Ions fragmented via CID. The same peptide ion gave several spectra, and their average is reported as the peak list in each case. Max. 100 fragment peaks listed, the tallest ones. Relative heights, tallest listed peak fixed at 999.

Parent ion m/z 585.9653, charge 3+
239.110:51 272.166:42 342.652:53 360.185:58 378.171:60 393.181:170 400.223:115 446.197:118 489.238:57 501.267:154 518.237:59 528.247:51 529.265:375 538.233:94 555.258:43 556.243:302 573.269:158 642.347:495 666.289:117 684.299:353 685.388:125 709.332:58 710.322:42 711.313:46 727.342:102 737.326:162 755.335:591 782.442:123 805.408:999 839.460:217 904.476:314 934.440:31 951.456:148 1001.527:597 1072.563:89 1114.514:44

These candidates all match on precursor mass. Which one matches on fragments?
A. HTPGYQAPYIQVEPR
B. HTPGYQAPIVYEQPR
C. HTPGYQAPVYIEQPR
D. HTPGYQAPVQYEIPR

Choice C, HTPGYQAPVYIEQPR. Matched ions (b and y): 12 for A, 14 for B, 18 for C and 14 for D.

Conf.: almost certain, 99%
Peak labels: 239.110 b2, 272.166 y2, 342.652 b6(2+), 360.185 int(PVY), 378.171 b7(2+), 393.181 b4, 400.223 y3, 446.197 int(PGYQ), 501.267 y8(2+), 528.247 a5, 529.265 y4, 538.233 b5-H2O, 556.243 b5, 642.347 y5, 666.289 b6-H2O, 684.299 b6, 727.342 a7, 737.326 b7-H2O, 755.335 b7, 805.408 y6, 904.476 y7, 951.456 b9, 1001.527 y8, 1072.563 y9, 1114.514 b10